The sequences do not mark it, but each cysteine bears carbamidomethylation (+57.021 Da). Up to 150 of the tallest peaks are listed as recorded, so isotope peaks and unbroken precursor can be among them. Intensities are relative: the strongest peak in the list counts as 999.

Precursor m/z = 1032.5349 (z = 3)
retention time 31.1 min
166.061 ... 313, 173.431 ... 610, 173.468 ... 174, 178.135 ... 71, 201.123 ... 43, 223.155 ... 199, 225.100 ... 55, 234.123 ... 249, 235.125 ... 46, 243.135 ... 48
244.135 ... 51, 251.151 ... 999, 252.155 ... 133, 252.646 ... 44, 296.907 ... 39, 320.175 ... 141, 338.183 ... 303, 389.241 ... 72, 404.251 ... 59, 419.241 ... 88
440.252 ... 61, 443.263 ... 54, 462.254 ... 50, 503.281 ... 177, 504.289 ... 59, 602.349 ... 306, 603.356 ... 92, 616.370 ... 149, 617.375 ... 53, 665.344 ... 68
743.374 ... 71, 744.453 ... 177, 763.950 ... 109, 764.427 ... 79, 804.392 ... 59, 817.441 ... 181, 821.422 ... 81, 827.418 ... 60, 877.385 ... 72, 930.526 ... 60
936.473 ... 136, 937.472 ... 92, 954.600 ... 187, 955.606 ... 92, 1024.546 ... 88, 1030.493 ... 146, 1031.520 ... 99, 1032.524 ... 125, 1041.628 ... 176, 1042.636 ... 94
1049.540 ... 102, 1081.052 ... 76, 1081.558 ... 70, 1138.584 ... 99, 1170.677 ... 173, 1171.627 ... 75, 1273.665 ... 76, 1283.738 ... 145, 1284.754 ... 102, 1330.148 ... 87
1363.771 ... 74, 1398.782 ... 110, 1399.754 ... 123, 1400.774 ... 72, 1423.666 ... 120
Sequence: LHSVNNGVDLEEFDKDIESPIKLNLEK
Chance of being right: 0.99
Elemental formula: C136H219N35O47
Theoretical neutral mass: 3094.5823 Da
Intensity explained: 50%
Species: Fusobacterium nucleatum
Neutral mass: 3094.583 Da
Order not fixed by the main ion series: L1-H2, V4-N6, G7-V8, E11-D14, P20-I21, L25-K27
Fragment annotation: 389.24 -> y(3) +LEK, 503.28 -> y(4) +N, 616.37 -> y(5) +L, 744.45 -> y(6) +K, 954.60 -> y(8) +PI, 1041.63 -> y(9) +S, 1170.68 -> y(10) +E, 1283.74 -> y(11) +I, 1398.78 -> y(12) +D, 763.95 -> y(13)^2 +K, 251.15 -> b(2) +LH, 338.18 -> b(3) +S, 665.34 -> b(6) +VNN, 821.42 -> b(8) +GV, 936.47 -> b(9) +D, 1049.54 -> b(10) +L, 243.14 -> y(4)-H2O^2, 320.18 -> b(3)-H2O, 419.24 -> b(4)-H2O, 804.39 -> b(8)-NH3, 223.16 -> a(2), 225.10 -> int(HS), 252.16 -> b(2) 13C, 504.29 -> y(4) 13C, 617.38 -> y(5) 13C, 937.47 -> b(9) 13C, 955.61 -> y(8) 13C, 1042.64 -> y(9) 13C

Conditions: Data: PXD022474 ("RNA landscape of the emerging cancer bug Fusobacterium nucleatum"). Organism(s): Fusobacterium nucleatum subsp. nucleatum ATCC 23726. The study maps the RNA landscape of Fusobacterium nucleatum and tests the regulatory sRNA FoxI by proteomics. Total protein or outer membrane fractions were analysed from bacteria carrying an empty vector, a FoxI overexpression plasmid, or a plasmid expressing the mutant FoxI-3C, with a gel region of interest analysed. Enzyme used for proteolysis: trypsin. Instrument: Orbitrap Fusion; fragmentation: HCD.